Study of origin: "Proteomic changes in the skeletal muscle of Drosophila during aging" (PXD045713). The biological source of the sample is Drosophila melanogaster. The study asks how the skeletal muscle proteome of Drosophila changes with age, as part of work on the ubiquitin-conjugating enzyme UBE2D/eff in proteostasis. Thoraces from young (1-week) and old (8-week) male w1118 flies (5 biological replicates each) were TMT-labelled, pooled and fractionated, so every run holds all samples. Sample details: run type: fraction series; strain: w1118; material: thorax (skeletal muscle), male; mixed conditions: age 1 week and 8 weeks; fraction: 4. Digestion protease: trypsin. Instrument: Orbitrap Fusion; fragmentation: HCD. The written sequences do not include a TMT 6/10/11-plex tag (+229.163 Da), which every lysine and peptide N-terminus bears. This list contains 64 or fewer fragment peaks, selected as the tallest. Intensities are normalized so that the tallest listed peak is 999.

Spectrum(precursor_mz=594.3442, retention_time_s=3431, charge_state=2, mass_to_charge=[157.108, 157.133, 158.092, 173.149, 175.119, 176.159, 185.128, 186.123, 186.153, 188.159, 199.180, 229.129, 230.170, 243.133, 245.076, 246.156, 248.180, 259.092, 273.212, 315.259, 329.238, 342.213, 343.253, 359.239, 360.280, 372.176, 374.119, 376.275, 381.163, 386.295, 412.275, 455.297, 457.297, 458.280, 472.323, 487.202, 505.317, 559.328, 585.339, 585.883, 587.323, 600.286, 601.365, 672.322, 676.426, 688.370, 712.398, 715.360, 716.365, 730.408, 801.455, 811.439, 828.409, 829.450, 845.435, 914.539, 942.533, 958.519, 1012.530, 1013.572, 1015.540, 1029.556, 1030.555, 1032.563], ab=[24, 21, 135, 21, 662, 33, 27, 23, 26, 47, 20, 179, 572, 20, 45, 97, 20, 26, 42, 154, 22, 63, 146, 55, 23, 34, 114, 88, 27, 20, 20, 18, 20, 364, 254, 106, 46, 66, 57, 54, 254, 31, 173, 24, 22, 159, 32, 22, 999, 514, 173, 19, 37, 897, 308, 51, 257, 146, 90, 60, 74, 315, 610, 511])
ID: IDEELIAR
Match confidence: almost certain
Could also be: n/a
Modified residues: only the fixed ones; Theoretical neutral mass: 1186.6760 Da; Precursor error: -1.8 ppm; Share of listed intensity explained: 75%; Backbone bonds with an ion: 7 of 7; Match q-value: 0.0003; From protein: Tryptophan--tRNA ligase, cytoplasmic (TrpRS, Q0KI98); Protein's organism: Drosophila melanogaster; Residues whose order the peaks leave open: none
Identified fragments: {"y1-H2O": 157.108, "internal IA-CO": 157.133, "y1-NH3": 158.092, "y1": 175.119, "internal IA": 185.128, "y2-NH3": 229.129, "whole tag": 230.170, "internal EL": 243.133, "internal DE": 245.076, "y2": 246.156, "internal EE": 259.092, "a1": 315.259, "y3-NH3": 342.213, "b1": 343.253, "y3": 359.239, "internal EEL": 372.176, "internal DEE": 374.119, "y4-NH3": 455.297, "b2": 458.280, "y4": 472.323, "internal DEEL": 487.202, "a3": 559.328, "precursor-H2O^2": 585.339, "b3": 587.323, "y5": 601.365, "a4": 688.370, "y6-H2O": 712.398, "b4": 716.365, "y6": 730.408, "a5": 801.455, "b5-H2O": 811.439, "y7-NH3": 828.409, "b5": 829.450, "y7": 845.435, "a6": 914.539, "b6": 942.533, "b7": 1013.572}